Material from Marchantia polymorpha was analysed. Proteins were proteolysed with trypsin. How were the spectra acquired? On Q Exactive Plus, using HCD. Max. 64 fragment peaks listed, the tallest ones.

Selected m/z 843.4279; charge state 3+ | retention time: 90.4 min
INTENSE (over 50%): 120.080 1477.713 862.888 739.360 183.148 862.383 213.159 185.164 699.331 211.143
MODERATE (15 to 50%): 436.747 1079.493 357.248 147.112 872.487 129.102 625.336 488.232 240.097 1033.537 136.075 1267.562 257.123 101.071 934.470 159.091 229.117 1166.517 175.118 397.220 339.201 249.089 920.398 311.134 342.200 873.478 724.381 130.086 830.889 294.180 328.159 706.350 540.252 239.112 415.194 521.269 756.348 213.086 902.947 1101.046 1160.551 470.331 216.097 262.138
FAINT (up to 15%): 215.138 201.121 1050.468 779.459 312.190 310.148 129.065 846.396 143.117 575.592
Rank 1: QQAPLWIDVPLTSPFEDKDSNK, 0.99
PTMs: none | Molecular formula: C114H174N28O37 | Monoisotopic mass: 2527.2595 Da | Precursor error: +0.9 ppm | Share of listed intensity explained: 55% | Protein match: GRF-type domain-containing protein (Mp_4g23670, A0AAF6BD21) | Protein positions: 1706-1727 | Protein's organism: Marchantia polymorpha | Residues whose order the peaks leave open: P4-W6, D8-V9, P10-L11, P14-K18, D19-N21
Matched peaks: 101.07 -> a1, 120.08 -> immonium F, 129.10 -> y1-H2O, 130.09 -> y1-NH3, 147.11 -> y1, 159.09 -> immonium W, 183.15 -> int PL-CO, 201.12 -> int ID-CO, 211.14 -> int PL, 215.14 -> int LT, 229.12 -> int ID, 239.11 -> b2-H2O, 240.10 -> b2-NH3, 257.12 -> b2, 294.18 -> int PLT-H2O, 310.15 -> b3-H2O, 311.13 -> b3-NH3, 312.19 -> int PLT, 328.16 -> b3, 397.22 -> int PLW, 415.19 -> int WID, 521.27 -> b5-NH3, 540.25 -> y9^2, 706.35 -> b6-H2O, 724.38 -> b6, 739.36 -> y13^2, 846.40 -> y15^2, 902.95 -> y16^2, 934.47 -> b8-H2O, 1033.54 -> b18^2, 1079.49 -> y9, 1101.05 -> y19^2, 1166.52 -> y10, 1267.56 -> y11, 1477.71 -> y13